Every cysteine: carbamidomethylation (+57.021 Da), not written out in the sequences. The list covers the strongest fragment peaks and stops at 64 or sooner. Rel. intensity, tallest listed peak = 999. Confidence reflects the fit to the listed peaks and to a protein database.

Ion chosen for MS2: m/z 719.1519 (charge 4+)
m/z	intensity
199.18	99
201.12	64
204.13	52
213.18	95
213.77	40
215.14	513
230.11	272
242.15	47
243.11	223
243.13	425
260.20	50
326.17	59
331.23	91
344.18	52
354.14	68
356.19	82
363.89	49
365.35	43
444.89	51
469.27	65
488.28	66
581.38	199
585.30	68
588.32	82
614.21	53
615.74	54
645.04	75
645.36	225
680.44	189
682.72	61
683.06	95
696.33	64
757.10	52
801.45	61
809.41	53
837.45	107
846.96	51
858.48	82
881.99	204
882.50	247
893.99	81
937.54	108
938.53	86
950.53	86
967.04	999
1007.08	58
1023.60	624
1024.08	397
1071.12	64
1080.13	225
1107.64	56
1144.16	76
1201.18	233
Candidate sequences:
1) IETQNQLLGIADRLEAGLEQVHLALK selected as M+1 (0.90)
Modifications: none
Calculated monoisotopic mass: 2871.5818 Da
From protein: Dysferlin (DYSF, O75923)
Protein positions: 672-697
Protein's organism: Homo sapiens
Observed mass: 2872.578 Da (M+1 peak)
Residues the ladder does not order: I1-E2, A11-A16, G17-L18, E19-Q20, H22-L23, L25-K26
Peak identities:
199.18	99	?
201.12	64	?
204.13	52	?
213.18	95	?
213.77	40	?
215.14	513	a2
230.11	272	internal TQ
242.15	47	internal QL
243.11	223	internal QN
243.13	425	b2
260.20	50	y2
326.17	59	b3-H2O
331.23	91	y3
344.18	52	b3
354.14	68	?
356.19	82	internal NQL
363.89	49	?
365.35	43	?
444.89	51	?
469.27	65	y8++
488.28	66	?
581.38	199	y5
585.30	68	?
588.32	82	y16+++
614.21	53	?
615.74	54	?
645.04	75	y18+++
645.36	225	y12-H2O++
680.44	189	y6
682.72	61	y19+++
683.06	95	y19+++ 13C
696.33	64	b6-H2O
757.10	52	?
801.45	61	?
809.41	53	b7-H2O
837.45	107	?
846.96	51	?
858.48	82	?
881.99	204	y16++
882.50	247	y16++ 13C
893.99	81	?
937.54	108	y8
938.53	86	y17++
950.53	86	?
967.04	999	y18++
1007.08	58	?
1023.60	624	y19++
1024.08	397	?
1071.12	64	y20-H2O++
1080.13	225	y20++
1107.64	56	y10
1144.16	76	y21++
1201.18	233	y22++

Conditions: Sampled organism(s): Homo sapiens. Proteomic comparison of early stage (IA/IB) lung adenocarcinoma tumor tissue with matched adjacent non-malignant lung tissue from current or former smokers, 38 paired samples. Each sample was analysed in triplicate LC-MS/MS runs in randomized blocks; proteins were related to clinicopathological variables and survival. Sample details: material: lung tissue; clinical group: adjacent non-malignant lung tissue; method: nanoLC-MS/MS, Q Exactive Plus, data-dependent, label-free. The proteins were cleaved with trypsin. Peptide fragmentation: HCD.